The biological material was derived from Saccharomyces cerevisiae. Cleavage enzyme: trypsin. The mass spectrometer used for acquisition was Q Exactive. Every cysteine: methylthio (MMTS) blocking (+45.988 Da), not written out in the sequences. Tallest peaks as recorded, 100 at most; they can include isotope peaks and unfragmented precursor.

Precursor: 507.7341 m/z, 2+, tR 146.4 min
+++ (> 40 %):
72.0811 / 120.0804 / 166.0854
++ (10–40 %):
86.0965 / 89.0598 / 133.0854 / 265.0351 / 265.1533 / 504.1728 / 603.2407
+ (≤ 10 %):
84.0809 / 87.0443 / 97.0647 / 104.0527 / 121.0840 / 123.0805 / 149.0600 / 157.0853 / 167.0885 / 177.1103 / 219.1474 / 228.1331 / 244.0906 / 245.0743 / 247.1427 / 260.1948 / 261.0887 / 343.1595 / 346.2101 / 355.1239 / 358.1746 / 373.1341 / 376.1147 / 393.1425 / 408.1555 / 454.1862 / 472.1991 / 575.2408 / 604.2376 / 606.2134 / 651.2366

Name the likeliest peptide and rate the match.
MEDQVFVF, 99%

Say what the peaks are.
166.0854 -> y1 | 265.1533 -> y2 | 261.0887 -> b2 | 376.1147 -> b3 | 504.1728 -> b4 | 603.2407 -> b5 | 247.1427 -> y2-H2O | 228.1331 -> QV internal | 244.0906 -> DQ internal | 245.0743 -> ED internal | 343.1595 -> DQV internal | 346.2101 -> VFV internal | 355.1239 -> EDQ-H2O internal | 373.1341 -> EDQ internal | 472.1991 -> EDQV internal | 72.0811 -> imm. V | 104.0527 -> imm. M | 120.0804 -> imm. F | 121.0840 -> imm. F isotope | 167.0885 -> y1 isotope

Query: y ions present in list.
y1 and y2.

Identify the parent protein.
NADH-cytochrome b5 reductase 1 (CBR1, P38626), residues 277 to 284.